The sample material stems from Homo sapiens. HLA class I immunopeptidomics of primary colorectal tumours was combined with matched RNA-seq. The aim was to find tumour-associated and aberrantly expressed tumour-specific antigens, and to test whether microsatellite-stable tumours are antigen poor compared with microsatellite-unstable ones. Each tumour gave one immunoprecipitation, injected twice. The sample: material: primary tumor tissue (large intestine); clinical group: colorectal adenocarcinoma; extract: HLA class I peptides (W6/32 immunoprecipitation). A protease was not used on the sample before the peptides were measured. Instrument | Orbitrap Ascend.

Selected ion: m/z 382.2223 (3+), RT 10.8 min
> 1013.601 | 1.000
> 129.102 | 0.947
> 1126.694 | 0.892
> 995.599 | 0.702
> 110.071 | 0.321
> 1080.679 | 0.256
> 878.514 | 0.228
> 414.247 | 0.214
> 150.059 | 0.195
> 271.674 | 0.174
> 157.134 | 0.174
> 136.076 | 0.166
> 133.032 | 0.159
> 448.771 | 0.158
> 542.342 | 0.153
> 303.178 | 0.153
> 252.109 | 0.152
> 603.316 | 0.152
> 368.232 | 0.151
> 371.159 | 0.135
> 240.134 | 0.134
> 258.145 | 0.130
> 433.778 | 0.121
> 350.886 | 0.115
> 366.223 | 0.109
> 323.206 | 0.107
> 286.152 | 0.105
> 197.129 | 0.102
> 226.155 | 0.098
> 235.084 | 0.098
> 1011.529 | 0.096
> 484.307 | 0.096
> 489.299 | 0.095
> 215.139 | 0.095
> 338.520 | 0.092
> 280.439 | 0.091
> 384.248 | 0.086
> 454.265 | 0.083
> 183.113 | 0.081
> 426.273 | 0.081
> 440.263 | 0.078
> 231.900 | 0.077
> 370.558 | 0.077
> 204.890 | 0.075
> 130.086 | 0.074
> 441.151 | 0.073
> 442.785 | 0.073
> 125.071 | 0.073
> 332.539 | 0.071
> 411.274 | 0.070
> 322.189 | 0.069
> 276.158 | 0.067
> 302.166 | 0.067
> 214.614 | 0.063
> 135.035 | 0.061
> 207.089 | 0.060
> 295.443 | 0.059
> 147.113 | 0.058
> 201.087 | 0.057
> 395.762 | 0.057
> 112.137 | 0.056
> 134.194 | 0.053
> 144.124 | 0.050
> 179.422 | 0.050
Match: REKKPKEVM (very strong, 99%)
Molecular formula: C49H89N15O14S
Monoisotopic mass: 1143.6434 Da
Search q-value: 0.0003
Neutral mass: 1143.645 Da
Explained peaks: 150.059 -> y1, 271.674 -> b4++, 286.152 -> b2, 302.166 -> y5++, 384.248 -> b6++, 414.247 -> b3, 448.771 -> b7++, 454.265 -> int. PKEV, 489.299 -> b8-H2O++, 542.342 -> b4, 603.316 -> y5, 878.514 -> b7-H2O, 995.599 -> b8